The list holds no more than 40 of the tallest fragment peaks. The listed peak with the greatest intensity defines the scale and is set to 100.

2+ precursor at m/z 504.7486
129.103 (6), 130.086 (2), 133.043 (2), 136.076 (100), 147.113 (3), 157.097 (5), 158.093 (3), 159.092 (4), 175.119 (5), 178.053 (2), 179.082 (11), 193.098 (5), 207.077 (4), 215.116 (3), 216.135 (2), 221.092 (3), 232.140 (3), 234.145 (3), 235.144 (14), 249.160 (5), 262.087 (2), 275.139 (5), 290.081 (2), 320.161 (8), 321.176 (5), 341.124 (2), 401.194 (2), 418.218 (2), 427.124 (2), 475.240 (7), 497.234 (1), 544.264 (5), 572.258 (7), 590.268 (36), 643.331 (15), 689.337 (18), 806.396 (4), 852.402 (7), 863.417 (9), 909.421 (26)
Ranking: {"VGYVS[+27.9949]GWGR": "90%"}
Formula: C46H65N13O13 | Monoisotopic mass: 1007.4825 Da | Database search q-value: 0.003 | Species: Homo sapiens | Residues whose order the peaks leave open: none
Ion assignments:
129.103 a2+
136.076 imm Y
157.097 b2+
158.093 y1-NH3+
159.092 imm W
175.119 y1+
193.098 GY-CO internal
215.116 y2-NH3+
221.092 GY internal
232.140 y2+
320.161 b3+
401.194 y3-NH3+
418.218 y3+
475.240 y4+
572.258 y5-H2O+
590.268 y5+
689.337 y6+
852.402 y7+
909.421 y8+

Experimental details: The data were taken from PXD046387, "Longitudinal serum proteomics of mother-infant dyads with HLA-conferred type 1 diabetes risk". Species: Homo sapiens. Recorded for this sample: material: serum; clinical group: HLA-conferred type 1 diabetes risk. The sample was digested using trypsin. These are HCD spectra acquired on Q Exactive HF.